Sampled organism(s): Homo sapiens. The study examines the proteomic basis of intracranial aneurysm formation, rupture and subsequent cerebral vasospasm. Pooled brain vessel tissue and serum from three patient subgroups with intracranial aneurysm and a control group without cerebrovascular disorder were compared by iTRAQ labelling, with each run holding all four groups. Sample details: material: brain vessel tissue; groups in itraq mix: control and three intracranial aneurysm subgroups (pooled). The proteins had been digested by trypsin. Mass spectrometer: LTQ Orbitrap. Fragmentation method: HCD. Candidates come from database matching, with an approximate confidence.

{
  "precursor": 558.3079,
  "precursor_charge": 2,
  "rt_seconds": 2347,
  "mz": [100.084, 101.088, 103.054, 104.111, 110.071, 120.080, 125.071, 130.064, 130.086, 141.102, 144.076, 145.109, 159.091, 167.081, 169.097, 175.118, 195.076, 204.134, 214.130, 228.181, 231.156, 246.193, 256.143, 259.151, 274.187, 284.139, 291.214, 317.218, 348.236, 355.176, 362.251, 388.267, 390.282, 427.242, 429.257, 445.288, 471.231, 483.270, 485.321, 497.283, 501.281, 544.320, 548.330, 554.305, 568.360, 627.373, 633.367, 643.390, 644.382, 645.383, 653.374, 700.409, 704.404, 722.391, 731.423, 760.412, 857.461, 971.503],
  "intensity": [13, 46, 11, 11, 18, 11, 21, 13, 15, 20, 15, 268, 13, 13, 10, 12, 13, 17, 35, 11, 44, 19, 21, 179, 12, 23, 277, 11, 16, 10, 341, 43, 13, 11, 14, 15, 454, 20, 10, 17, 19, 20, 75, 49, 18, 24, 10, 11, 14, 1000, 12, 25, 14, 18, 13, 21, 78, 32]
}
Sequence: (+144.10)-NPDPWAK(+144.10) 0.99
Mods: an iTRAQ 4-plex tag on the N-terminus and an iTRAQ 4-plex tag on K7
Elemental formula: C46[13C]6H78N12[15N]2O13
Organism: Homo sapiens
Stretches of unproven order: none
Marked peaks:
- tag ion, 145.11
- Imm-W, 159.09
- a1, 231.16
- int PW-CO, 256.14
- b1, 259.15
- y1-NH3, 274.19
- int PW, 284.14
- y1, 291.21
- int PWA, 355.18
- y2, 362.25
- b3, 471.23
- y3, 548.33
- y4-H2O, 627.37
- y4, 645.38
- y5, 760.41
- y6, 857.46